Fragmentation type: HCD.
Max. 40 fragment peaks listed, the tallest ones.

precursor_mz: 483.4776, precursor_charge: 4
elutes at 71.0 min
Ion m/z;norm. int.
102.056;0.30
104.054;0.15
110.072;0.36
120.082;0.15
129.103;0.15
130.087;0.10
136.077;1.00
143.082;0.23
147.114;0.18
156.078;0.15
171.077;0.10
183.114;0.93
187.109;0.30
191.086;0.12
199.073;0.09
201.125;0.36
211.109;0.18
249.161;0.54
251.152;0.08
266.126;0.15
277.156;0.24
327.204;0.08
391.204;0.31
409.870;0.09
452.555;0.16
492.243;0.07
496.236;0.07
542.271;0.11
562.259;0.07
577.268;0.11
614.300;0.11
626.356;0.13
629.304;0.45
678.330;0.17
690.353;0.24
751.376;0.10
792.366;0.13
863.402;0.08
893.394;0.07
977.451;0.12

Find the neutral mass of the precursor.
1929.881 Da, from (m/z − 1.00728) × 4.

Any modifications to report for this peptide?
Nope.

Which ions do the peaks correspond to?
y(1) +H (156.078) | y(4) +TRE (542.271) | y(5) +S (629.304) | y(6) +Y (792.366) | y(7) +A (863.402) | y(8) +N (977.451) | y(10)^2 +HL (614.300) | y(10)^3 (409.870) | y(12)^2 +GA (678.330) | y(12)^3 (452.555) | y(13)^3 +M (496.236) | b(2)-H2O (211.109) | a(1) (102.056) | a(2) (201.125) | HL internal (251.152) | GAH internal (266.126) | M immonium (104.054) | H immonium (110.072) | Y immonium (136.077)

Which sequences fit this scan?
EVESMGAHLNAYSTREH
Probability: 0.99
Lower-ranked matches: none in contention